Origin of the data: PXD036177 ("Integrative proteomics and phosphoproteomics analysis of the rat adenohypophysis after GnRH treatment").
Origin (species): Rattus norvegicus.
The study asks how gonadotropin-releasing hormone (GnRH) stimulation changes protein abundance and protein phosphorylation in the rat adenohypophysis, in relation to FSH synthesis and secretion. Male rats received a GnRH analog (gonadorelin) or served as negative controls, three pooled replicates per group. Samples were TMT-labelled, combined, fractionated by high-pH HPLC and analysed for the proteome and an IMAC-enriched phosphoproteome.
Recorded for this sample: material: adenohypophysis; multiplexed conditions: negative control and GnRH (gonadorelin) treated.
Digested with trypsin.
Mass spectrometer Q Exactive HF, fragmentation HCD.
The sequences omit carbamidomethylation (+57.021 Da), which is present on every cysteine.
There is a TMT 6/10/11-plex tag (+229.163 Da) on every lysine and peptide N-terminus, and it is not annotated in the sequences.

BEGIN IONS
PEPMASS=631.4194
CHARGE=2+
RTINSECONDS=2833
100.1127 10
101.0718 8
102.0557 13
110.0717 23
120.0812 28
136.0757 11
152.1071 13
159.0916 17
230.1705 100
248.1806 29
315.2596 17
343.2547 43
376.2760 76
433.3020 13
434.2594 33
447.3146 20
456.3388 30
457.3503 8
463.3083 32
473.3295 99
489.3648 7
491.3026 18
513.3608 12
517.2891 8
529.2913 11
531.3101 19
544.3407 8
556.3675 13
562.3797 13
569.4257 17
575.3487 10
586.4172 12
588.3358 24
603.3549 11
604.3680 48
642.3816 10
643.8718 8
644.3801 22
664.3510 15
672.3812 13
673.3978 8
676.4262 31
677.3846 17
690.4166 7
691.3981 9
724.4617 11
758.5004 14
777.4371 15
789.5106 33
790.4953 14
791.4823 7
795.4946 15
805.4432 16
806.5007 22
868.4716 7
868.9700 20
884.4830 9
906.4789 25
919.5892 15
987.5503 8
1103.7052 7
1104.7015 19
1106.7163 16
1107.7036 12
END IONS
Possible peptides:
1. LLGYIPK [high, 95%]
2. LLGYLPK [very low, 5%]
The I/L forms fit the peaks equally well.
Modifications: only the fixed ones
Theoretical neutral mass: 1260.8211 Da
Precursor error: +2.5 ppm
Share of listed intensity explained: 39%
Precursor neutral mass: 1260.824 Da
Annotation (first sequence): 136.08 -> imm Y, 230.17 -> whole tag, 315.26 -> a1, 343.25 -> b1, 376.28 -> y1, 456.34 -> b2, 473.33 -> y2, 513.36 -> b3, 586.42 -> y3, 676.43 -> b4, 789.51 -> b5, 806.50 -> y5, 919.59 -> y6